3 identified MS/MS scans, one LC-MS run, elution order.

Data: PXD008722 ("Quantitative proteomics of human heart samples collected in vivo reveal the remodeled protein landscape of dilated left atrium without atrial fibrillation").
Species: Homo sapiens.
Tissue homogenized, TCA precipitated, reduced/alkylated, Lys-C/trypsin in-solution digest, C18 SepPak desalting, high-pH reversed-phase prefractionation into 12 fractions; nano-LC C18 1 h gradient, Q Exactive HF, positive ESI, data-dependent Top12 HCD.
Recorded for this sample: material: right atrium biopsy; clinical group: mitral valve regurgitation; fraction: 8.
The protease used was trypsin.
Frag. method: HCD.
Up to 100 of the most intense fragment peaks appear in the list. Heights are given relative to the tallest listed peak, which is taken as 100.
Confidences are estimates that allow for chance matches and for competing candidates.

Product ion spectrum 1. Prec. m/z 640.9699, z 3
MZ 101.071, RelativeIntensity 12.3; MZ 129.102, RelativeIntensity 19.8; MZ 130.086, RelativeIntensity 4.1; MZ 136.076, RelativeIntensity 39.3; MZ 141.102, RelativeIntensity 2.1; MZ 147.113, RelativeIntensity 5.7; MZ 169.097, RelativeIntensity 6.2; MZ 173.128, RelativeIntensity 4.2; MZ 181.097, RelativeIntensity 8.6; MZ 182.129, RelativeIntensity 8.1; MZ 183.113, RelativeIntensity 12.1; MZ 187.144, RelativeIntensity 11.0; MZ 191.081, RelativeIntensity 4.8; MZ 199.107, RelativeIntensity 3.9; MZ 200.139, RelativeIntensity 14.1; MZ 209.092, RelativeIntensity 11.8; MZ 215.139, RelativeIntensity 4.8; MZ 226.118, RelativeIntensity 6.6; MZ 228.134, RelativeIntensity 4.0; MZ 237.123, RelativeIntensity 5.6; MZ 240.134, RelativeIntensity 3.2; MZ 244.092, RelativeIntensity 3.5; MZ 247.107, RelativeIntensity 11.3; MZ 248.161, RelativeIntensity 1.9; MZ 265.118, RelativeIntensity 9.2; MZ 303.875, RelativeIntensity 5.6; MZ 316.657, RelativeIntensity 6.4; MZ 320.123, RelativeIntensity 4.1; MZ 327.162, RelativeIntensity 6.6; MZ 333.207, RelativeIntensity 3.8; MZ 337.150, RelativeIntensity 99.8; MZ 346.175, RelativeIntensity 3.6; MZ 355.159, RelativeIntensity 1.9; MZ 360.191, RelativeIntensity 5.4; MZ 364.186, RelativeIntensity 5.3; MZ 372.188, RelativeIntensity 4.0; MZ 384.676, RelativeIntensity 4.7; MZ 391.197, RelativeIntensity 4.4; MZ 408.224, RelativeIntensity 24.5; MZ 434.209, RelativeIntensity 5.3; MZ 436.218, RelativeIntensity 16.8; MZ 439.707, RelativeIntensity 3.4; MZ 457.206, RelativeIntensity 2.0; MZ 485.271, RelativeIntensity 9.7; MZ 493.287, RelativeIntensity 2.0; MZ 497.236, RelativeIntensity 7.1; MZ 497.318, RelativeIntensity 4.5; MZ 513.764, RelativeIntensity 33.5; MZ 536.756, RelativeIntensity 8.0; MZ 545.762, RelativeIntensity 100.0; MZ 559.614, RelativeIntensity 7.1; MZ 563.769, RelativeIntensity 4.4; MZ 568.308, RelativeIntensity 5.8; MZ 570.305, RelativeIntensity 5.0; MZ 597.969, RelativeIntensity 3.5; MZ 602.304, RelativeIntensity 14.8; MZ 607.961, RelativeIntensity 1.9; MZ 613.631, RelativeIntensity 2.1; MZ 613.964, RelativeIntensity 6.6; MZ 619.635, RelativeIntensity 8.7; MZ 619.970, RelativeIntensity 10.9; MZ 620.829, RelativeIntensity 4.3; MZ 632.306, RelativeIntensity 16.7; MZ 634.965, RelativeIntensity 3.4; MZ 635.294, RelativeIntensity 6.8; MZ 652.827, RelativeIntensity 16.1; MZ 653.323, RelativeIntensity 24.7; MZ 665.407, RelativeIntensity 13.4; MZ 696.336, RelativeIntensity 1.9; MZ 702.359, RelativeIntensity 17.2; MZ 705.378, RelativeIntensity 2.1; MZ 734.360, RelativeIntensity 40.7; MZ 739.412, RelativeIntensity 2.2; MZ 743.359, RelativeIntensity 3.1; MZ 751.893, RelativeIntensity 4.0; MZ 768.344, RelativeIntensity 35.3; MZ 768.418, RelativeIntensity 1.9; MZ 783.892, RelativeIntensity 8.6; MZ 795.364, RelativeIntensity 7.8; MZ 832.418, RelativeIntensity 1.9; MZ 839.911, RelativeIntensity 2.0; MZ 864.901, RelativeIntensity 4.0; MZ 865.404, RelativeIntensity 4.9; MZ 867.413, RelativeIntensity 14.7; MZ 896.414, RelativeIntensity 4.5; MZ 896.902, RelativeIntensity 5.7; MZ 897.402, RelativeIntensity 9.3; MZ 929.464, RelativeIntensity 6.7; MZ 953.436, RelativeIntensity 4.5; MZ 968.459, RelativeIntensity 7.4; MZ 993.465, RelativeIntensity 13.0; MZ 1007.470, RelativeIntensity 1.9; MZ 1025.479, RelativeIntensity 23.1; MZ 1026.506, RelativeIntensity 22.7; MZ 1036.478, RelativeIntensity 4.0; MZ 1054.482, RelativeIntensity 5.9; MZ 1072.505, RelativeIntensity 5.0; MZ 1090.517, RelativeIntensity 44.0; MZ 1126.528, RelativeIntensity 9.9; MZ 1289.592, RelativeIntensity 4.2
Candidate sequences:
* KGADIM[Oxidation]YTGTVDC[Carbamidomethyl]W[Trp->Kynurenin]RK	0.90
PTMs: oxidation on M6, carbamidomethylation on C13 and oxidation to kynurenine on W14
Bonds covered: 12 of 15
Peak annotations: {"y1-H2O": 129.10, "y1-NH3": 130.09, "imm. Y": 136.08, "y1": 147.11, "b2-NH3": 169.10, "b3-NH3": 240.13, "int(GAD)": 244.09, "b6^2": 316.66, "y4^2": 327.16, "b4-NH3": 355.16, "b4": 372.19, "y5^2": 384.68, "y6^2": 434.21, "b8-H2O^2": 439.71, "b5": 485.27, "y3": 493.29, "y9^2": 563.77, "b6-CH4SO": 568.31, "parent-CH4SO^3": 619.64, "parent-CH4SO^3 13C": 619.97, "b6": 632.31, "parent-H2O^3": 634.97, "parent-NH3^3": 635.29, "y4": 653.32, "y5": 768.34, "b7": 795.36, "b8-CH4SO": 832.42, "y15-CH4SO^2": 864.90, "y15-CH4SO^2 13C": 865.40, "y6": 867.41, "b8": 896.41, "y15^2": 896.90, "y15^2 13C": 897.40, "b9": 953.44, "y7": 968.46, "y8-H2O": 1007.47, "y8": 1025.48, "b10-H2O": 1036.48, "b10": 1054.48, "y9": 1126.53, "y10": 1289.59}

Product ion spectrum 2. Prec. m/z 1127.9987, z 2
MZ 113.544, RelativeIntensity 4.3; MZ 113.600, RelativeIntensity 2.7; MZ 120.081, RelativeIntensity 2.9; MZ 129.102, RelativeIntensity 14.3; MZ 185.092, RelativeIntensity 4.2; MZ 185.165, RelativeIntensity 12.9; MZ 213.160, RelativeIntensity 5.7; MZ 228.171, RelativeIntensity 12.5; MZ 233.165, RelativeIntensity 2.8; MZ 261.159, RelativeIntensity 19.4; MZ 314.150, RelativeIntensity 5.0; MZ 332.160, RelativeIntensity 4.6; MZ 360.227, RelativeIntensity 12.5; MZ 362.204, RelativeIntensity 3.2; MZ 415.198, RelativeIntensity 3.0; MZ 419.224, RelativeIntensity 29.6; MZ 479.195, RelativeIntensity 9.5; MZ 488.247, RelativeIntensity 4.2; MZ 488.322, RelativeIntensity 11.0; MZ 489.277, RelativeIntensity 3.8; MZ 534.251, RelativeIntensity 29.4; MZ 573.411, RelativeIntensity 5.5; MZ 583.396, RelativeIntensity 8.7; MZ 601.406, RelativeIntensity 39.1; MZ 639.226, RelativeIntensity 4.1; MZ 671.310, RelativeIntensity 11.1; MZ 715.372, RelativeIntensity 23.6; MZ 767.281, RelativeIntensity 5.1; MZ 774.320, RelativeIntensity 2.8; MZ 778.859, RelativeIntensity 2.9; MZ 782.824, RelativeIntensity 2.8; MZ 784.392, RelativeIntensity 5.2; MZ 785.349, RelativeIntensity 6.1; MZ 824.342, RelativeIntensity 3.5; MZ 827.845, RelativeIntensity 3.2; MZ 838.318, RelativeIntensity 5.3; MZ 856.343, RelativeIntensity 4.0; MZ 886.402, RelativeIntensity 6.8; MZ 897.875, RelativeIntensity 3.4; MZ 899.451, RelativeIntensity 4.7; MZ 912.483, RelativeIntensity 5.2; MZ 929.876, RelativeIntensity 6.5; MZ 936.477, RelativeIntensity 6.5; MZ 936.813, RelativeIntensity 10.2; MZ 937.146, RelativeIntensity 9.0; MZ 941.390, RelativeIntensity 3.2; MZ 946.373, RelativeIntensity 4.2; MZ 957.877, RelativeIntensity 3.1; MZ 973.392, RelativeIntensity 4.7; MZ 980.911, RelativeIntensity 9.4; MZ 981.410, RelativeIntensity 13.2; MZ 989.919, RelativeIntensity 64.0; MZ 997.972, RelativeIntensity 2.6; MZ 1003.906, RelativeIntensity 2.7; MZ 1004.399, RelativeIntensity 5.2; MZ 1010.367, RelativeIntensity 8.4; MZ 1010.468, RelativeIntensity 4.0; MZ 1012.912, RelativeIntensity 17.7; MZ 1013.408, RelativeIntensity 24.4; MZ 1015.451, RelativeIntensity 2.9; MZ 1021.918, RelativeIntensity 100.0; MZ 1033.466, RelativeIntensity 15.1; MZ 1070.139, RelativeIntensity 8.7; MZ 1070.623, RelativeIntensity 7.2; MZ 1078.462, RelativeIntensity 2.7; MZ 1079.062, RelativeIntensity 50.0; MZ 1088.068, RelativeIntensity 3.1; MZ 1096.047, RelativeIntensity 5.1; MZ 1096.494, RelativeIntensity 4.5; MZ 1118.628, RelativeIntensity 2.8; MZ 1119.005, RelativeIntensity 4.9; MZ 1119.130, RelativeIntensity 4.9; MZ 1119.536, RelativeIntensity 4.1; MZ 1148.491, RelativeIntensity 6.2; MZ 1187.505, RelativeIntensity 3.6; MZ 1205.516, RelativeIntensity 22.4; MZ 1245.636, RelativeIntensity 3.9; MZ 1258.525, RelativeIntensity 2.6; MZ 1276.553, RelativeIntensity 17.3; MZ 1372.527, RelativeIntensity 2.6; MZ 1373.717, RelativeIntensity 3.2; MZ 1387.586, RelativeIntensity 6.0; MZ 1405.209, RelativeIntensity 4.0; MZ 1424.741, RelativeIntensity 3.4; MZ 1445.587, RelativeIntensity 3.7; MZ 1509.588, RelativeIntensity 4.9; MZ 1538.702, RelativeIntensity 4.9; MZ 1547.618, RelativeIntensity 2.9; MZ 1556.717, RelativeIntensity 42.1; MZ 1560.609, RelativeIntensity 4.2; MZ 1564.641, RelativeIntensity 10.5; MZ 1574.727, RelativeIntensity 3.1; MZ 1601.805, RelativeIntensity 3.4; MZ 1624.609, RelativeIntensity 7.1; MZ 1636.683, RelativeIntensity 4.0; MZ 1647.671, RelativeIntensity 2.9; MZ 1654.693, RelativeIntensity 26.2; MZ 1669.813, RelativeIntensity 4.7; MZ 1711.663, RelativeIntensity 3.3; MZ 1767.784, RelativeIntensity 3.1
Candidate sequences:
* VIPSFM[Oxidation]C[Carbamidomethyl]QAGDFTNHN[Deamidated]GTGGK	0.99
PTMs: oxidation on M6, carbamidomethylation on C7 and deamidation on N16
Bonds covered: 16 of 20
Peak annotations: {"imm. F": 120.08, "y1-H2O": 129.10, "int(PS)": 185.09, "a2": 185.17, "b2": 213.16, "int(PSF-H2O)": 314.15, "int(PSF)": 332.16, "y4": 362.20, "y5": 419.22, "int(PSFM[Oxidation])": 479.20, "y6": 534.25, "int(PSFM[Oxidation]C[Carbamidomethyl])": 639.23, "y7": 671.31, "int(PSFM[Oxidation]C[Carbamidomethyl]Q)": 767.28, "y15^2": 782.82, "y8": 785.35, "y16-CH4SO^2": 824.34, "y16^2": 856.34, "y9": 886.40, "y17-CH4SO^2": 897.88, "y17^2": 929.88, "y18-CH4SO^2": 941.39, "y18^2": 973.39, "y19-CH4SO^2": 989.92, "y19-H2O^2": 1012.91, "y19-NH3^2": 1013.41, "y10-H2O": 1015.45, "y19^2": 1021.92, "y10": 1033.47, "y20^2": 1078.46, "y11": 1148.49, "y12-H2O": 1187.51, "y12": 1205.52, "y13": 1276.55, "y14-NH3": 1387.59, "y15-NH3": 1547.62, "y15": 1564.64, "y16-CH4SO": 1647.67, "y16": 1711.66}

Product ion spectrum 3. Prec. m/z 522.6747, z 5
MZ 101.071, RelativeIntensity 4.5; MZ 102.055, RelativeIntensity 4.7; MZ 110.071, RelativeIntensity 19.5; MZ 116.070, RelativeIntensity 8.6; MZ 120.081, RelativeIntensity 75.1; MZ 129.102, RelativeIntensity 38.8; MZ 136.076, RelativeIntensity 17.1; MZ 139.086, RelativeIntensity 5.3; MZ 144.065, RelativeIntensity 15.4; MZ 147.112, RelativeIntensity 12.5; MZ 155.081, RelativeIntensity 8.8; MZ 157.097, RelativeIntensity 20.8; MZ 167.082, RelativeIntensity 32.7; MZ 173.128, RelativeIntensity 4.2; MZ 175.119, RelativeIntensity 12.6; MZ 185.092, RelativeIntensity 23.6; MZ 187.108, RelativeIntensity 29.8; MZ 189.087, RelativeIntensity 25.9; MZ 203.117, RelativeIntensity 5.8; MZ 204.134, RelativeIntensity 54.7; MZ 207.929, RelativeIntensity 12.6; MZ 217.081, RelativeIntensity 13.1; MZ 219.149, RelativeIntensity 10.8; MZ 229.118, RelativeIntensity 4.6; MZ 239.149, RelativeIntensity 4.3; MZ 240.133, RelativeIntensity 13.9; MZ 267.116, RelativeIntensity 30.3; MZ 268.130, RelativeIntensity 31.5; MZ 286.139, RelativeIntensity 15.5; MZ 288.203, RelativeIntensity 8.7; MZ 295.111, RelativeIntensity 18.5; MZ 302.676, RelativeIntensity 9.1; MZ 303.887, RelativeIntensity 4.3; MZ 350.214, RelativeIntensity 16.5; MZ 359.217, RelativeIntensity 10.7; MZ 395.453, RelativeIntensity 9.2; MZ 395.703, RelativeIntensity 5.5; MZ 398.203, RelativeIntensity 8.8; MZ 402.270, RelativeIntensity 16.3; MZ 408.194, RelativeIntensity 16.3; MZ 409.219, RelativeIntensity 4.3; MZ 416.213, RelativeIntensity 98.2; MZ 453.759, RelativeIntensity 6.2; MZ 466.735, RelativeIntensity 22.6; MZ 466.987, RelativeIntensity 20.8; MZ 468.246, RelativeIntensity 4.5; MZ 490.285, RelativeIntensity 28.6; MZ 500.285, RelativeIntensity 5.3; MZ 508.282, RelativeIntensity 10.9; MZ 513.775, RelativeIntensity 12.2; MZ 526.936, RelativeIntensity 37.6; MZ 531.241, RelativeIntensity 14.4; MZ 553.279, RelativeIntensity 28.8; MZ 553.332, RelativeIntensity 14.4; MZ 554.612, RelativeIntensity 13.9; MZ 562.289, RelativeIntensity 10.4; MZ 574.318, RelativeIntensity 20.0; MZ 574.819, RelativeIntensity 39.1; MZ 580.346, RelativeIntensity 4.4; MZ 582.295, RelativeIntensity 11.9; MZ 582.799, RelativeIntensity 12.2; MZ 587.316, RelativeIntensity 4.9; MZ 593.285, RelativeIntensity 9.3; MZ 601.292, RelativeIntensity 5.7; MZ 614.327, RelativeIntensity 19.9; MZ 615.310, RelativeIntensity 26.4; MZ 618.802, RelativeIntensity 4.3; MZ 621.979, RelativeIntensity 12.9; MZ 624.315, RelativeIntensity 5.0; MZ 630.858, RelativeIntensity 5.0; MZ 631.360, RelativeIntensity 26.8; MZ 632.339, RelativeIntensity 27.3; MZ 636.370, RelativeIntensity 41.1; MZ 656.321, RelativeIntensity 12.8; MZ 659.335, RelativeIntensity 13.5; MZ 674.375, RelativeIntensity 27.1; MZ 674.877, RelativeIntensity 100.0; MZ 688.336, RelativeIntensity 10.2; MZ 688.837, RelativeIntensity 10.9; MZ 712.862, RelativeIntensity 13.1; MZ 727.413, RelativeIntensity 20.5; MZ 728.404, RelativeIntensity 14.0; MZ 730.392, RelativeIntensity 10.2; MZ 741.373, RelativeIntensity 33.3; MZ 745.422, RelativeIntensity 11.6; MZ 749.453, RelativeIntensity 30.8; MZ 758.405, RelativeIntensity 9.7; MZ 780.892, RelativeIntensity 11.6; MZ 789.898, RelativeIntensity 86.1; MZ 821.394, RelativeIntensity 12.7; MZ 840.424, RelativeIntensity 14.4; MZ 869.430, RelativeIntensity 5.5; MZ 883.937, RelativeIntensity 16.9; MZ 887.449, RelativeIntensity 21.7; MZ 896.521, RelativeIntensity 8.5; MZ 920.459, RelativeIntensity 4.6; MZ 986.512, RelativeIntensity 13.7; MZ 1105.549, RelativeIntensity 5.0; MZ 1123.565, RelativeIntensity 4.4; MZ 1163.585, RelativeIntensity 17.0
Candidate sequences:
* QKEVFLPSTPGLGMHVEVKDPDGK selected as M+1	0.99
PTMs: none
Bonds covered: 17 of 23
Peak annotations: {"a1": 101.07, "imm. E": 102.06, "imm. H": 110.07, "b2-H2O^2": 120.08, "y1-H2O": 129.10, "y1": 147.11, "int(PG)": 155.08, "b3-NH3^2": 185.09, "y2-NH3": 187.11, "int(ST)": 189.09, "y2": 204.13, "int(EV)": 229.12, "b2-H2O": 239.15, "b2-NH3": 240.13, "int(PST-H2O)": 268.13, "int(PST)": 286.14, "y4-H2O": 398.20, "y4": 416.21, "b4-NH3": 468.25, "y15^3": 526.94, "y5": 531.24, "y10-H2O^2": 553.28, "y10^2": 562.29, "int(PGLGMH)": 593.29, "b5-H2O": 614.33, "b5-NH3": 615.31, "y11-H2O^2": 618.80, "y18^3": 621.98, "b5": 632.34, "y12^2": 656.32, "y6": 659.34, "y13^2": 712.86, "b6-H2O": 727.41, "y14^2": 741.37, "b6": 745.42, "y7": 758.41, "y15-H2O^2": 780.89, "y15^2": 789.90, "y16^2": 840.42, "y8-H2O": 869.43, "y17^2": 883.94, "y8": 887.45, "y9": 986.51, "y10": 1123.57}